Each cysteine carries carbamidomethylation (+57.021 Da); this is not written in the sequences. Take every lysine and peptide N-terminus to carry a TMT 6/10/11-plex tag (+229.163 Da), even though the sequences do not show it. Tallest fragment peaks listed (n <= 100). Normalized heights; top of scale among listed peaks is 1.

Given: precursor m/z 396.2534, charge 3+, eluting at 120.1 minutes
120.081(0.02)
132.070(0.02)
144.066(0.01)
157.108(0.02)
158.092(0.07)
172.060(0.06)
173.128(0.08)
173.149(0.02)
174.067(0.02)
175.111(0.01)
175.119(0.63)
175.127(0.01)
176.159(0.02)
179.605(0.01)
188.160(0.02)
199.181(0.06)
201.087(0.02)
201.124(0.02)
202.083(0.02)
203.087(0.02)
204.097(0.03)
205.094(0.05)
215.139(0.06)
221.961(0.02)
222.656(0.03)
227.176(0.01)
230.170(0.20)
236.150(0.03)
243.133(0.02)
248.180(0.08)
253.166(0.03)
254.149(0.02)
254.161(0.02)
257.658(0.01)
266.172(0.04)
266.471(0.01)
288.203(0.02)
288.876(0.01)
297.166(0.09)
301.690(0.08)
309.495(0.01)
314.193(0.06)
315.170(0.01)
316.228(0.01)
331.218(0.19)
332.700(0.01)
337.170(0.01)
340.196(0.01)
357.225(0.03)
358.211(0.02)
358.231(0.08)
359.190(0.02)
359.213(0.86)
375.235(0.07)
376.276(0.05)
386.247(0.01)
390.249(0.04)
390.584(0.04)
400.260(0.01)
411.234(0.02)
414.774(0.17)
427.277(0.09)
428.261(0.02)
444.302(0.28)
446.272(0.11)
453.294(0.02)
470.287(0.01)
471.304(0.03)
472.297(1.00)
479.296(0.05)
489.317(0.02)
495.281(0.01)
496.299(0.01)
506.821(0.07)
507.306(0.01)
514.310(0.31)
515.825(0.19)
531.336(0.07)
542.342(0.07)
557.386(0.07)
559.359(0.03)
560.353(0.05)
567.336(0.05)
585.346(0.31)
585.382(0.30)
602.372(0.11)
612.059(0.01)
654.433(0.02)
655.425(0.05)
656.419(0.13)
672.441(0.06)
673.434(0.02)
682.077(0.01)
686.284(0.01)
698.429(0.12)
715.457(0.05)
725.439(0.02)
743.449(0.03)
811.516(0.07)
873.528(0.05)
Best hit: ELLASLRR
Certainty: 0.99
Alternative assignments: none close
Explained intensity: 75%; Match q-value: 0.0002; Source protein: FAS-associated death domain protein (FADD, Q13158); Location: 65-72; Species: Homo sapiens; Observed mass: 1185.738 Da; Stretches of unproven order: none
Assigned peaks:
y(1)-H2O 157.108
y(1)-NH3 158.092
int. SL-CO 173.128
y(1) 175.119
int. LL-CO 199.181
int. SL 201.124
y(3) 2+ 222.656
int. LL 227.176
cleaved tag 230.170
y(4)-NH3 2+ 257.658
y(4) 2+ 266.172
y(5) 2+ 301.690
y(2)-NH3 314.193
y(2) 331.218
int. SLR 357.225
y(6) 2+ 358.231
b(1) 359.213
precursor-H2O 3+ 390.249
precursor-H2O 3+ iso1 390.584
y(7) 2+ 414.774
y(3)-NH3 427.277
int. ASLR 428.261
y(3) 444.302
b(2) 472.297
b(7) 2+ 506.821
y(4)-NH3 514.310
y(4) 531.336
a(3) 557.386
y(5)-NH3 585.346
b(3) 585.382
y(5) 602.372
b(4) 656.419
y(6)-NH3 698.429
y(6) 715.457
b(5)-H2O 725.439
b(5) 743.449
y(7)-NH3 811.516

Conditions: Sample origin: Homo sapiens. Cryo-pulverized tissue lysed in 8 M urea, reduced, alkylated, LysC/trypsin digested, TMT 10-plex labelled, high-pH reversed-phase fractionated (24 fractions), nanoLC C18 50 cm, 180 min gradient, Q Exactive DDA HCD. Experimental condition: material: lung tissue; clinical group: never-smoker lung adenocarcinoma without EGFR or ALK alteration; extract: tryptic peptides, high-pH reversed-phase fraction, global proteome; fraction: 21. Protein cleavage by trypsin. Which instrument and fragmentation? Q Exactive and HCD.